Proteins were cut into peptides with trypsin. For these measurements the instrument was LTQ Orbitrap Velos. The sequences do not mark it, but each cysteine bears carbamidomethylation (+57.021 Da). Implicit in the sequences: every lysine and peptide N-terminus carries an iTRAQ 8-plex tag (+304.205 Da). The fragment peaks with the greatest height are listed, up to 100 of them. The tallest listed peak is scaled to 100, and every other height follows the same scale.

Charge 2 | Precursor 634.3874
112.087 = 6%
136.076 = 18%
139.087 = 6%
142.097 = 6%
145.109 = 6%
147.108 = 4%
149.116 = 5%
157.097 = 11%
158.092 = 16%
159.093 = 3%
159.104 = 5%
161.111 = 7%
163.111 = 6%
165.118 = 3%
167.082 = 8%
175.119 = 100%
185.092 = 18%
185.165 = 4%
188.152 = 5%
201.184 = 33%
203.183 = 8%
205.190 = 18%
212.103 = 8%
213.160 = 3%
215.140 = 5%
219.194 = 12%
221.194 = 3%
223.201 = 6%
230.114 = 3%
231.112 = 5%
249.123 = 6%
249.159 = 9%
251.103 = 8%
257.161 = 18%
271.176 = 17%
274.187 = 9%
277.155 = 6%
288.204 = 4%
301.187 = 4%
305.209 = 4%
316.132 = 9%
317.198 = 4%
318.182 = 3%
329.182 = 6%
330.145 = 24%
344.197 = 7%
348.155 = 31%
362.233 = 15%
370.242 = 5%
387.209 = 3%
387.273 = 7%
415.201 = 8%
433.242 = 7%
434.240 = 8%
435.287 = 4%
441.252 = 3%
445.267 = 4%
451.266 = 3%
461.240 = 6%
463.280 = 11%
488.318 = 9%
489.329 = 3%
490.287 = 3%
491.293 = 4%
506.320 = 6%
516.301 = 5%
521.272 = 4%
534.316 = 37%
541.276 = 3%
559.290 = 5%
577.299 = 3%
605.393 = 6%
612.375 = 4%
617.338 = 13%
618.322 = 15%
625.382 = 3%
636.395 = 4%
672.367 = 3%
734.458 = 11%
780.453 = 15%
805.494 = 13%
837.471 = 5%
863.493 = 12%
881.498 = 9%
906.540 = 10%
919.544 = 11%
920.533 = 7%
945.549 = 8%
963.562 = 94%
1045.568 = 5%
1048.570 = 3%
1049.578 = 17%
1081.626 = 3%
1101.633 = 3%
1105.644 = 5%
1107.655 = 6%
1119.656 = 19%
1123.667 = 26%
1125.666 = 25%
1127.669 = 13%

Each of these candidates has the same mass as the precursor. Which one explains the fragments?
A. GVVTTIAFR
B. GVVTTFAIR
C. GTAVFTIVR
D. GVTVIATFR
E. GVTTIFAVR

It is C, GTAVFTIVR. Series b and y, matched ions: 3 for A, 4 for B, 12 for C, 3 for D and 4 for E.

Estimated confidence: near certain, 99%
Interpreted peaks: 112.09 Imm-R-NH3; 158.09 y1-NH3+; 175.12 y1+; 257.16 y2-NH3+; 274.19 y2+; 318.18 int(AVF); 362.23 b1+; 370.24 y3-NH3+; 387.27 y3+; 435.29 a2+; 445.27 b2-H2O+; 463.28 b2+; 488.32 y4+; 506.32 a3+; 516.30 b3-H2O+; 534.32 b3+; 625.38 parent-H2O++; 734.46 y6+; 780.45 b5+; 805.49 y7+; 863.49 b6-H2O+; 881.50 b6+; 906.54 y8+